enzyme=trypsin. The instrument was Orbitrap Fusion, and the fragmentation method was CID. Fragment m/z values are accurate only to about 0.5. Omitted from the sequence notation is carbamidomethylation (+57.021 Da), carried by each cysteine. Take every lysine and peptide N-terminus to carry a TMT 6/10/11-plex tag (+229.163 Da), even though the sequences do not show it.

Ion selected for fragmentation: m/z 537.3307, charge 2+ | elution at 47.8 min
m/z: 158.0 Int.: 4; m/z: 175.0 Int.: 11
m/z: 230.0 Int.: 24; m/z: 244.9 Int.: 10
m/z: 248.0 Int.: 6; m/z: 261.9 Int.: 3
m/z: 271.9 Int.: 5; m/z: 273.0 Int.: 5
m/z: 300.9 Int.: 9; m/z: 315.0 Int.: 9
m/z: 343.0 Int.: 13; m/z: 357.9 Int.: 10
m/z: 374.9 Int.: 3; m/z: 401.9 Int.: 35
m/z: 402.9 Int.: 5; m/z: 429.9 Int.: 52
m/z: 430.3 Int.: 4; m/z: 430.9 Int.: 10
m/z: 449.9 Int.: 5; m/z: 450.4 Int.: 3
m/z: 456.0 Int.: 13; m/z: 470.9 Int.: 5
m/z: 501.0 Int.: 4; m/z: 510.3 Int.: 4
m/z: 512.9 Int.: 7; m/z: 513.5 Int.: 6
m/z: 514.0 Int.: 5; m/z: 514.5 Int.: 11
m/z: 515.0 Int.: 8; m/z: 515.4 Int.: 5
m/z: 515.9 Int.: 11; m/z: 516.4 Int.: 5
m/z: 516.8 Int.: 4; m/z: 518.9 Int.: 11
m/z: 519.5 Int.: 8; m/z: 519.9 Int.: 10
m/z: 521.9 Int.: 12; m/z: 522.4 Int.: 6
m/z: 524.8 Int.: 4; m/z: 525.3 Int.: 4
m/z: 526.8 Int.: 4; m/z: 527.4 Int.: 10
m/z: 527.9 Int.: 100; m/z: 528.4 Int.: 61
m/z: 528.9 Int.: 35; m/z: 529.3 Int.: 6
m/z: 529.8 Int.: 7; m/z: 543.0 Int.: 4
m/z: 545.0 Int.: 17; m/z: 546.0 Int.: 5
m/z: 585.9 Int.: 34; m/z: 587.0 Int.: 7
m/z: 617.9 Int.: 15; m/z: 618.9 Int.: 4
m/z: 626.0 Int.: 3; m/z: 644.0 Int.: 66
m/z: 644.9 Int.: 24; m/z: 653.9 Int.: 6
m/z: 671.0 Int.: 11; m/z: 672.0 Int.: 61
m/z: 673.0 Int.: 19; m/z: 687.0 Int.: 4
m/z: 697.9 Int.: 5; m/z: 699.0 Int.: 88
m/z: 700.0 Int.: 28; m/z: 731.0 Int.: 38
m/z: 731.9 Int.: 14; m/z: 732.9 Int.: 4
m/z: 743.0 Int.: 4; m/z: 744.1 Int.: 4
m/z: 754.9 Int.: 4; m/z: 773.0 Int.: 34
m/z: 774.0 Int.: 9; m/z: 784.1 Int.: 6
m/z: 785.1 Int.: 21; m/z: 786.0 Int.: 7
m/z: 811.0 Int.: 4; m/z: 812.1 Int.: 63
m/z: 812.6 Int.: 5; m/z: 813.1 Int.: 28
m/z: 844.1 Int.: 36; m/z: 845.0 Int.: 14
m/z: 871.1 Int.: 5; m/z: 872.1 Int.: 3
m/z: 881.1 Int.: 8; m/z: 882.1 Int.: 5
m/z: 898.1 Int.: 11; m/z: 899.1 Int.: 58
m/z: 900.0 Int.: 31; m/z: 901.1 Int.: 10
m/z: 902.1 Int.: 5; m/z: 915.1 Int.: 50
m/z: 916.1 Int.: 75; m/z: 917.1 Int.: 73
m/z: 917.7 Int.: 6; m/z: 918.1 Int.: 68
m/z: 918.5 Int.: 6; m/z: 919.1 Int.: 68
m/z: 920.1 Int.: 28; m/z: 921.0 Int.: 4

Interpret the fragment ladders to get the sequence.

The neutral mass is 1072.647 Da for the 2+ precursor at m/z 537.3307.

y-ion ladder, read starting at the C-terminus, from H2O plus a proton (19.018):
y2 261.9: +242.9 = maybe D + Q, or E + N, or G + W, or R + S; order not shown
y3 374.9: +113.0 = L/I
y5 545.0: +170.1 = maybe A + V, or G + L/I; order not shown
y6 644.0: +99.0 = V
y7 773.0: +129.0 = E
From the last y ion to the whole peptide (MH+): 300.7 = A with the terminal +229.16

b ladder, starting at 1.007 for a proton, read from the N-terminus:
b1 300.9: +299.9 = A with the terminal +229.16
b2 429.9: +129.0 = E
b 585.9: +156.0 = maybe R, or G + V; order not shown
b 699.0: +113.1 = L/I
b 812.1: +113.1 = L/I
b 899.1: +87.0 = S
From the last b ion to the whole peptide (MH+ - H2O): 156.5 = R

The complement of y 545.0 lies 56.2 from b 585.9: G

Record: peptide AEVGLLSR, matched; mass 1072.644 Da, calculated. The ladders do not distinguish L from I.

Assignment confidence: very likely, 95%
Explained peaks:
261.9  y_2
300.9  b_1
357.9  y_3-NH3
374.9  y_3
401.9  a_2
429.9  b_2
470.9  y_4-NH3
501.0  a_3
527.9  parent-H2O++
545.0  y_5
546.0  y_5 isotope
585.9  b_4
587.0  b_4 isotope
626.0  y_6-H2O
644.0  y_6
644.9  y_6 isotope
699.0  b_5
700.0  b_5 isotope
773.0  y_7
774.0  y_7 isotope
812.1  b_6
881.1  b_7-H2O
882.1  b_7-H2O isotope
899.1  b_7
900.0  b_7 isotope